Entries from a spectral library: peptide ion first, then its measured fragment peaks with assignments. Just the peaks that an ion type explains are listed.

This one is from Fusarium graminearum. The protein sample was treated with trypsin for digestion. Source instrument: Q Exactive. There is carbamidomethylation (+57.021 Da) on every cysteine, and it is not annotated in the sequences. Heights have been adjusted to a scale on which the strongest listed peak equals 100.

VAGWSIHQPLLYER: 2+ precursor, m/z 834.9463
159.092 21.7 immonium W
171.113 7.0 b2
175.120 20.1 y1
216.114 17.2 internal-GW-CO
228.135 8.9 b3
244.109 8.1 internal-GW
266.125 11.8 internal-HQ
386.219 9.6 a4
414.213 5.5 b4
467.227 9.6 y3
528.290 11.5 y8++
580.311 6.5 y4
723.401 7.6 a7
749.895 7.9 y12++
750.403 10.2 y12++ 13C
751.385 9.5 b7
785.414 6.2 y13++
785.914 9.2 y13++ 13C
790.448 100.0 y6
826.433 5.8 precursor-NH3++
879.450 15.6 b8
900.491 6.6 y7-H2O
901.487 10.1 y7-NH3
918.508 48.3 y7
1055.567 69.4 y8
1168.644 15.9 y9
1255.685 28.0 y10
Estimated confidence: high, 99%

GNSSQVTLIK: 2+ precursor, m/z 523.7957
84.082 26.5 immonium K-NH3
86.097 48.9 immonium L/I
101.072 22.3 immonium Q
129.103 32.6 y1-H2O
130.087 47.2 y1-NH3
144.077 11.7 a2
147.113 100.0 y1
155.046 62.2 b2-NH3
172.072 89.9 b2
216.099 12.4 internal-SQ
241.093 14.9 b3-H2O
242.078 15.5 b3-NH3
259.105 15.9 b3
260.198 54.9 y2
373.283 24.5 y3
474.330 62.1 y4
573.398 51.4 y5
684.431 26.7 y6-NH3
701.457 32.2 y6
788.491 35.8 y7
875.522 43.0 y8
Estimated confidence: high, 99%

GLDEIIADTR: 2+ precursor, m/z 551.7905
84.045 3.7 immonium E-H2O
86.097 47.4 immonium L/I
143.118 68.7 a2
158.093 2.8 y1-NH3
171.113 29.2 b2
175.120 10.1 y1
217.082 11.4 internal-DT
229.119 4.8 internal-LD
245.077 39.0 internal-DE
259.141 2.3 y2-NH3
276.167 100.0 y2
286.140 26.8 b3
358.161 8.5 internal-LDE
387.190 6.7 a4
391.193 5.9 y3
397.173 3.2 b4-H2O
415.183 14.9 b4
445.205 3.2 y4-NH3
462.232 28.3 y4
500.274 4.9 a5
528.266 3.6 b5
558.290 2.5 y5-NH3
575.316 68.8 y5
688.401 36.0 y6
799.430 2.9 y7-H2O
817.442 17.4 y7
932.471 32.9 y8
Estimated confidence: high, 99%

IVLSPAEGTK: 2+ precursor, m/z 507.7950
72.082 30.9 immonium V
74.061 2.3 immonium T
84.045 2.2 immonium E-H2O
84.082 3.1 immonium K-NH3
86.097 100.0 immonium L/I
129.103 4.3 y1-H2O
130.087 2.4 y1-NH3
147.113 4.0 y1
169.097 4.7 internal-PA
173.129 2.2 internal-LS-CO
185.165 78.3 a2
201.124 5.0 internal-LS
213.160 35.0 b2
298.139 4.4 internal-PAE
301.661 7.7 y6++
305.183 10.5 y3
385.173 3.2 internal-SPAE
416.216 3.0 y4-H2O
434.226 6.7 y4
456.213 2.7 internal-PAEGT
505.264 3.5 y5
584.302 4.1 y6-H2O
602.315 37.7 y6
671.337 2.6 y7-H2O
689.349 23.3 y7
784.420 5.4 y8-H2O
802.433 39.5 y8
901.502 5.4 y9
Estimated confidence: high, 99%

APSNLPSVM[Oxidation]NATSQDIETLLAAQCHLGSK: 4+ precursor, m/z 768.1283
262.086 19.8 internal-M[Oxidation]N
291.167 22.7 y3
299.135 17.3 internal-PSN
331.126 19.9 internal-SQD
370.173 18.5 b4
404.253 14.8 y4
412.220 18.1 internal-PSNL
432.172 13.9 internal-TSQD
455.264 28.9 a5
483.258 66.5 b5
541.313 16.1 y5
545.239 20.9 internal-PSVM[Oxidation]N
616.278 15.4 internal-PSVM[Oxidation]NA
649.333 15.5 b7-H2O
667.349 21.8 b7
701.343 28.0 y6
766.413 58.2 b8
829.406 32.2 y7
900.436 85.6 y8
913.447 27.4 b9
971.475 100.0 y9
986.492 14.2 y18++
1084.562 71.9 y10
1298.692 30.7 y12
1427.735 33.1 y13
Estimated confidence: high, 98%